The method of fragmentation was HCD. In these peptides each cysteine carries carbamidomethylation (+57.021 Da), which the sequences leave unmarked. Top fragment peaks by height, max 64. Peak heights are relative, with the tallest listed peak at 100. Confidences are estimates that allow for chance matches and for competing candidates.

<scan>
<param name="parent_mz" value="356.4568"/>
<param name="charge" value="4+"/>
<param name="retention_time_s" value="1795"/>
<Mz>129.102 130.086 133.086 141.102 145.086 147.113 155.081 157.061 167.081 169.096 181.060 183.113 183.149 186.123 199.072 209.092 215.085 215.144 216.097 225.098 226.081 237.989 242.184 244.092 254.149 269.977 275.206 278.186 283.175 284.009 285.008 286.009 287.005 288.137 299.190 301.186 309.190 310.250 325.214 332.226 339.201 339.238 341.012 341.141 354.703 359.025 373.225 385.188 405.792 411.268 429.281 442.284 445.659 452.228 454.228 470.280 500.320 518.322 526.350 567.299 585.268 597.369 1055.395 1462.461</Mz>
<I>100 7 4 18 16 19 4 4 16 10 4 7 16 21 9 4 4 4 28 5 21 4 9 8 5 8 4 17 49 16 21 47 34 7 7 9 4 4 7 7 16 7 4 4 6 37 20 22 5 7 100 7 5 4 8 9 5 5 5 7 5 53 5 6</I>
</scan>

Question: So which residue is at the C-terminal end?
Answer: That is lysine (K).

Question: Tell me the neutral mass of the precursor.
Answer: Take the m/z, subtract 1.00728, multiply what remains by 4, and you get 1421.798 Da.

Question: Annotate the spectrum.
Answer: 129.102 (y1-H2O); 130.086 (y1-NH3); 147.113 (y1); 215.144 (y4++); 242.184 (b2); 275.206 (y2); 283.175 (b5-H2O++); 299.190 (y6++); 332.226 (y3); 354.703 (y7-H2O++); 373.225 (b3); 411.268 (y4-H2O); 429.281 (y4); 442.284 (a4); 454.228 (PINE internal); 470.280 (b4); 500.320 (y5); 597.369 (y6)

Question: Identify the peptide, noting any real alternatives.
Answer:
* IKMPINEPAPGKK 99%